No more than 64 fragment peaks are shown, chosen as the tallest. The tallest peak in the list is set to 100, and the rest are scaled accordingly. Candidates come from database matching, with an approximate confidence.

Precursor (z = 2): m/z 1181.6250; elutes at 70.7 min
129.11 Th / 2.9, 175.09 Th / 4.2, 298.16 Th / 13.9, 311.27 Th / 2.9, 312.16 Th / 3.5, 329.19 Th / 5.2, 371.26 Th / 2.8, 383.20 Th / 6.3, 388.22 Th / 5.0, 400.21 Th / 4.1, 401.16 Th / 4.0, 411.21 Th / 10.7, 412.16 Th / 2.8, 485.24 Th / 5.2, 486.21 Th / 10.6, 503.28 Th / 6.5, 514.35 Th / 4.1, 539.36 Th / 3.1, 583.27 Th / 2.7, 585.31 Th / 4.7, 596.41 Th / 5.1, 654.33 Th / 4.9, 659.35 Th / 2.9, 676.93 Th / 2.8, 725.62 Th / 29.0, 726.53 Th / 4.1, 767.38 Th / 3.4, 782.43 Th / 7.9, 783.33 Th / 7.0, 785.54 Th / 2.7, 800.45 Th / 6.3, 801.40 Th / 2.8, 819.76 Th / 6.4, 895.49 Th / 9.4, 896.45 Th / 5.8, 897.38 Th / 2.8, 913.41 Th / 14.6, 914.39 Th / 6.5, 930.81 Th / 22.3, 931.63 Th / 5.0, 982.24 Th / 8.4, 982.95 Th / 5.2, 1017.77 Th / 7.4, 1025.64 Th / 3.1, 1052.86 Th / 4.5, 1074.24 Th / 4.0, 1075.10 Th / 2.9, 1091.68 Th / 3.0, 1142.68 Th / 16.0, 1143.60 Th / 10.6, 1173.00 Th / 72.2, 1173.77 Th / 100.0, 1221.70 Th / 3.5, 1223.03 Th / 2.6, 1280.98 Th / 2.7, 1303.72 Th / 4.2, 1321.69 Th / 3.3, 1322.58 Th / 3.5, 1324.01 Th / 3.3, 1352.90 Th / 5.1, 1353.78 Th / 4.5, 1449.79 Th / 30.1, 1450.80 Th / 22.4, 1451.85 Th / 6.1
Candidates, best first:
1. QSLACPAELPPLPSGLERDQIK 99%
Modifications: none
Cleavages seen: 9 of 21
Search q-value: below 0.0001
Protein: Protein Shroom2 (Shroom2, A2ALU4)
Organism: Mus musculus
Precursor neutral mass: 2361.235 Da
Peaks accounted for:
- 129.11: y1-H2O
- 311.27: b3-H2O
- 312.16: b3-NH3
- 329.19: b3
- 371.26: y3-NH3
- 383.20: b4-NH3
- 388.22: y3
- 400.21: b4
- 486.21: b5-NH3
- 583.27: b6-NH3
- 654.33: b7-NH3
- 659.35: y5
- 676.93: y12(2+)
- 725.62: y13(2+)
- 782.43: b8-H2O
- 800.45: b8
- 801.40: b8 isotope
- 895.49: b9-H2O
- 913.41: b9
- 914.39: b9 isotope
- 930.81: y17(2+) or b18(2+)
- 982.24: y18(2+)
- 1074.24: y20(2+)
- 1142.68: y10
- 1143.60: y10 isotope
- 1173.00: parent-H2O(2+)
- 1352.90: y12
- 1353.78: y12 isotope
- 1449.79: y13
- 1450.80: y13 isotope

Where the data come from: This one is from Mus musculus. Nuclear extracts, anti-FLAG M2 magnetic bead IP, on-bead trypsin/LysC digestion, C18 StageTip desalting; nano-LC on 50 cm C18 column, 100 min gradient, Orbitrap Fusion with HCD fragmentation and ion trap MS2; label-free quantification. Recorded for this sample: strain: TX1072 female embryonic stem cell line or derived clone; material: embryonic stem cell nuclear extract; extract: anti-FLAG immunoprecipitation, on-bead digest. Digestion enzyme: trypsin. The instrument was Orbitrap Fusion, and the fragmentation method was HCD. Fragment m/z values are accurate only to about 0.5.